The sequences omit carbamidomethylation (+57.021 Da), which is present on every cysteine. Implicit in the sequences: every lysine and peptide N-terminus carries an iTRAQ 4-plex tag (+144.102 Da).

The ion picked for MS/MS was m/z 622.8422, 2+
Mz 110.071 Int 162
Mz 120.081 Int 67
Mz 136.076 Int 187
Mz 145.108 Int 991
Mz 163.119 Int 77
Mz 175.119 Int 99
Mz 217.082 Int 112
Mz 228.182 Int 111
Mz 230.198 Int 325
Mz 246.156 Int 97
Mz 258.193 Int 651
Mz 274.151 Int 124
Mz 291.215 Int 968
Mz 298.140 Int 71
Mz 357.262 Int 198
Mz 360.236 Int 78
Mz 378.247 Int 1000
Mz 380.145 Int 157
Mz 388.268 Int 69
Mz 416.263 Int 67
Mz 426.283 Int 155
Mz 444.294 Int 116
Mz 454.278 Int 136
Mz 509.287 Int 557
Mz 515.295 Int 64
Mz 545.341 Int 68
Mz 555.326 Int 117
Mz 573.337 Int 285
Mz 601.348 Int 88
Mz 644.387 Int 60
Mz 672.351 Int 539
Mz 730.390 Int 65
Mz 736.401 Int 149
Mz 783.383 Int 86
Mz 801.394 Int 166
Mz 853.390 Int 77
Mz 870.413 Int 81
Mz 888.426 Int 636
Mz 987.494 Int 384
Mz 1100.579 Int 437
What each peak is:
- 291.215: y1
- 378.247: y2
- 509.287: y3
- 672.351: y4
- 801.394: y5
- 888.426: y6
- 987.494: y7
- 258.193: b1
- 357.262: b2
- 444.294: b3
- 573.337: b4
- 736.401: b5
- 360.236: y2-H2O
- 783.383: y5-H2O
- 870.413: y6-H2O
- 426.283: b3-H2O
- 555.326: b4-H2O
- 230.198: a1
- 545.341: a4
- 217.082: internal SE
- 380.145: internal SEY
- 136.076: Y immonium
- 145.108: tag ion
Rank 1: LVSEYMSK
Estimated probability: 99%
Mods: only the fixed ones
Formula: C50[13C]6H93N11[15N]2O16S
Precursor error: -2.2 ppm
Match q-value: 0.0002
Residues the ladder does not order: none

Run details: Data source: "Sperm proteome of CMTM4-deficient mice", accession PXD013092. Species of origin: Mus musculus. Recorded for this sample: material: sperm; itraq mix: Cmtm4 knockout and wild type. Digestion of the proteins employed trypsin. Mass spectrometer: Q Exactive.